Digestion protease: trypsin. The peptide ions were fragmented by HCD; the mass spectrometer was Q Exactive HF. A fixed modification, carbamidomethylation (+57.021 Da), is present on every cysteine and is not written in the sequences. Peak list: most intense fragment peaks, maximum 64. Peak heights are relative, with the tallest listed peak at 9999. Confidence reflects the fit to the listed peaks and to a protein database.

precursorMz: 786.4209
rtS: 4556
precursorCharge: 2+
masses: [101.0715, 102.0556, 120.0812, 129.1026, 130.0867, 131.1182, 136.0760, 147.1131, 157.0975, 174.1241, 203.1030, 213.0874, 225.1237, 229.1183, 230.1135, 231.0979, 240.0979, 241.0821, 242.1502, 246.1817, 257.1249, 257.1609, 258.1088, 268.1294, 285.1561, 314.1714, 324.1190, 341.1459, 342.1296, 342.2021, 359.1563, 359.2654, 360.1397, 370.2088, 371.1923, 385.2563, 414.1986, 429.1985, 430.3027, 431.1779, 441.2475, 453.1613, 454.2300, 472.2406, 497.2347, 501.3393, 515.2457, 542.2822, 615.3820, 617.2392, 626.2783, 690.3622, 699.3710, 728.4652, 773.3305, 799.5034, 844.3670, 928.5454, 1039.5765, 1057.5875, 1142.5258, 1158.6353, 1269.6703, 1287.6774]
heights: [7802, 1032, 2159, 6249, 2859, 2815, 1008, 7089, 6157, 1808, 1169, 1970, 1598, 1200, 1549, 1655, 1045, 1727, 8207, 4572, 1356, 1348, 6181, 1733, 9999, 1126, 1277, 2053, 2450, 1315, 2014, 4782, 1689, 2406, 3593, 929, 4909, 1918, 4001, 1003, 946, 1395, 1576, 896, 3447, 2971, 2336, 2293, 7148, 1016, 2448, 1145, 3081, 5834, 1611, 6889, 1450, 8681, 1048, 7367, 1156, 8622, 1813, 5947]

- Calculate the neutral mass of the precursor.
  Computed: 1570.827 Da. Method: (m/z − 1.00728) × 2.

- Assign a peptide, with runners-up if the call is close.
  (+43.01)-LQETEEALNAALVK (85%)

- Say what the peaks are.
  101.07 -> immonium Q, 102.06 -> immonium E, 129.10 -> a(1), 130.09 -> y(1)-17, 147.11 -> y(1), 157.10 -> b(1), 203.10 -> int(ET-28), 213.09 -> int(ET-18), 230.11 -> int(QE-28), 231.10 -> int(ET), 240.10 -> int(QE-18), 246.18 -> y(2), 257.12 -> int(NAA), 257.16 -> a(2), 258.11 -> int(QE), 268.13 -> b(2)-17, 285.16 -> b(2), 314.17 -> int(EAL), 341.15 -> int(QET-18), 342.13 -> int(ETE-18), 359.16 -> int(QET), 359.27 -> y(3), 360.14 -> int(ETE), 370.21 -> int(ALNA), 414.20 -> b(3), 430.30 -> y(4), 431.18 -> int(TEEA), 497.23 -> b(4)-18, 501.34 -> y(5), 515.25 -> b(4), 615.38 -> y(6), 626.28 -> b(5)-18, 699.37 -> y(13)-18^2, 728.47 -> y(7), 773.33 -> b(6), 799.50 -> y(8), 844.37 -> b(7), 928.55 -> y(9), 1039.58 -> y(10)-18, 1057.59 -> y(10), 1142.53 -> b(10), 1158.64 -> y(11), 1269.67 -> y(12)-18, 1287.68 -> y(12)

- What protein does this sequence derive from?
  Myosin heavy chain, striated muscle-like isoform X1 (LOC116299520, A0A6P8IE54, Actinia tenebrosa), residues 1387 to 1400.

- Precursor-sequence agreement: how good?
  Theoretical m/z = 786.4174, thus error = +4.4 ppm.

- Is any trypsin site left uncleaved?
  Zero.